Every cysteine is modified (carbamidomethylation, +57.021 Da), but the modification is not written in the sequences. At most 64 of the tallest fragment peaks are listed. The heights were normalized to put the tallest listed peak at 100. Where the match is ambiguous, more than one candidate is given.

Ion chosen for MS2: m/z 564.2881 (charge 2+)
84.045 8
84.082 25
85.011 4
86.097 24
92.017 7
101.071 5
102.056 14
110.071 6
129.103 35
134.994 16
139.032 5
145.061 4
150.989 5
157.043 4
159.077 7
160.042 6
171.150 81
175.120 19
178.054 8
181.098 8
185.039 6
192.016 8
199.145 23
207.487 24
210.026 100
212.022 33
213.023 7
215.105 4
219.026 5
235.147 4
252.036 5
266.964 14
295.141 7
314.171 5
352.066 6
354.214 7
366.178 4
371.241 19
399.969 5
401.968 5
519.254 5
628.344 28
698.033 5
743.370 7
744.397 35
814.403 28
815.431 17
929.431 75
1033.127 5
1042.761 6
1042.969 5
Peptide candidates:
1) VVDADQEPVR [99%]
Elemental formula: C47H78N14O18
Calculated mass: 1126.5619 Da
Explained intensity: 40%
Bonds covered: 6 of 9
Observed mass: 1126.562 Da
Cleavage: one end was not made by the enzyme
Residues whose order the peaks leave open: Q6-E7, P8-V9
Assignments:
84.045: imm. E-H2O
101.071: imm. Q
102.056: imm. E
171.150: a2
175.120: y1
199.145: b2
314.171: b3
354.214: y3-NH3
371.241: y3
628.344: y5
743.370: y6
814.403: y7
929.431: y8

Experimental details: Enzymatic digestion was performed using trypsin. The instrument was Q Exactive HF, and the fragmentation method was HCD.